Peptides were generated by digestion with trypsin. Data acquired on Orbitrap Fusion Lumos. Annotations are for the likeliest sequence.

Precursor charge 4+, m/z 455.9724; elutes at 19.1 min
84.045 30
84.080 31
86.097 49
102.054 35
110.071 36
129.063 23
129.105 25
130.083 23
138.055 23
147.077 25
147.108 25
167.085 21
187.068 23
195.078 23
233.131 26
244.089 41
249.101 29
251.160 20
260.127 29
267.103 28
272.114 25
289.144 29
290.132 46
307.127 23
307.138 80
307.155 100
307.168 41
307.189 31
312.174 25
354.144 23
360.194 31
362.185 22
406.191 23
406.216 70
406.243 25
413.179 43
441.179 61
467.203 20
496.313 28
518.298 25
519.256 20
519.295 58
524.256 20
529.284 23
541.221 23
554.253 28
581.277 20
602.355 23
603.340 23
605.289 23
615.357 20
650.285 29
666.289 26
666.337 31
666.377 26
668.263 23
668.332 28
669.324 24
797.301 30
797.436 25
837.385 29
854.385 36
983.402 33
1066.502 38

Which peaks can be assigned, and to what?
147.108  y_1 +K
307.138  y_2 +C(cam)
406.216  y_3 +V
519.295  y_4 +L
666.337  y_5 +M(ox)
441.179  b_4
554.253  b_5 +I
854.385  b_8 +NEG
983.402  b_9 +E
129.105  y_1-H2O
130.083  y_1-NH3
650.285  b_6-H2O
147.077  a_2
413.179  a_4
354.144  int SEH
360.194  int M(ox)LV
84.045  immonium E-H2O
84.080  immonium K-NH3
86.097  immonium L/I
102.054  immonium E
110.071  immonium H

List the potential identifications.
SSEHINEGETAM(ox)LVC(cam)K
Assignment confidence: near certain, 99%

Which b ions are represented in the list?
b4, b5, b8 and b9.